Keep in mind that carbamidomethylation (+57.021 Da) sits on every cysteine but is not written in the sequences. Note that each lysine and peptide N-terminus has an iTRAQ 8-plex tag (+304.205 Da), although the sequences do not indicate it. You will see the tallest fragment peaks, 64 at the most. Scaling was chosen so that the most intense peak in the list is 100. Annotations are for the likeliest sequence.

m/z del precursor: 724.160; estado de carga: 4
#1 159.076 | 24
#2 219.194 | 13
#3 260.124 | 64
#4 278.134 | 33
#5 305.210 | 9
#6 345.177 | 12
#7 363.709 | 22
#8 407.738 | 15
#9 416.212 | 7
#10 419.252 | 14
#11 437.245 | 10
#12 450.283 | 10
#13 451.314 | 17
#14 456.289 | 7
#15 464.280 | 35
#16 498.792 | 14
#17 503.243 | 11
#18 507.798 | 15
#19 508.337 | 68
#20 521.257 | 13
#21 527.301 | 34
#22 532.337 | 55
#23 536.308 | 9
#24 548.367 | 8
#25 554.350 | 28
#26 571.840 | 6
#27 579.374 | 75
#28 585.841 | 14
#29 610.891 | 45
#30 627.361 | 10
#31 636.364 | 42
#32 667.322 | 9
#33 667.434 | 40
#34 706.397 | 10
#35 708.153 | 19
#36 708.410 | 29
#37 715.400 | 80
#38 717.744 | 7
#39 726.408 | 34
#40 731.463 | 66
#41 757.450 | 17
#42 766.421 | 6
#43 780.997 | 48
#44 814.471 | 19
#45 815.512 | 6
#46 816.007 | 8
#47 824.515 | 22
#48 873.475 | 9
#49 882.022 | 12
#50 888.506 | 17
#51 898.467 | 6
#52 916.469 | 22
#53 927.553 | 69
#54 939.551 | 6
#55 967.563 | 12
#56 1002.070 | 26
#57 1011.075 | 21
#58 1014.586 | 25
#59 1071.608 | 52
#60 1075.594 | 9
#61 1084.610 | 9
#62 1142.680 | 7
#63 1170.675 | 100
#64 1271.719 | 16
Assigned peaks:
- y1, 451.314
- y2, 508.337
- y3, 579.374
- y4, 726.408
- y4++, 363.709
- y5, 873.475
- y5++, 437.245
- y11++, 667.322
- b3++, 456.289
- b5++, 554.350
- b6++, 610.891
- b7++, 667.434
- b8++, 731.463
- b9++, 780.997
- b10++, 824.515
- b11++, 882.022
- b14++, 967.563
- b15++, 1011.075
- b16++, 1084.610
- b10-H2O++, 815.512
- b10-NH3++, 816.007
- b15-H2O++, 1002.070
- b16-H2O++, 1075.594
- tag ion, 305.210
First choice: SKSPVIIQVSN(+0.98)GGGSFM(+15.99)AGK 0.95
Modifications: deamidation on N11 and oxidation on M17 | Formula: C106[13C]21H213N32[15N]3O38S | Backbone bonds with an ion: 14 of 19 | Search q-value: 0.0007 | Source protein: fructose-bisphosphate aldolase (Fba3, B7G4R3) | Protein positions: 53-72

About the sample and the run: The specimen is from Phaeodactylum tricornutum. Sample conditions: material: cells. Enzyme: trypsin. MS used: LTQ Orbitrap Velos.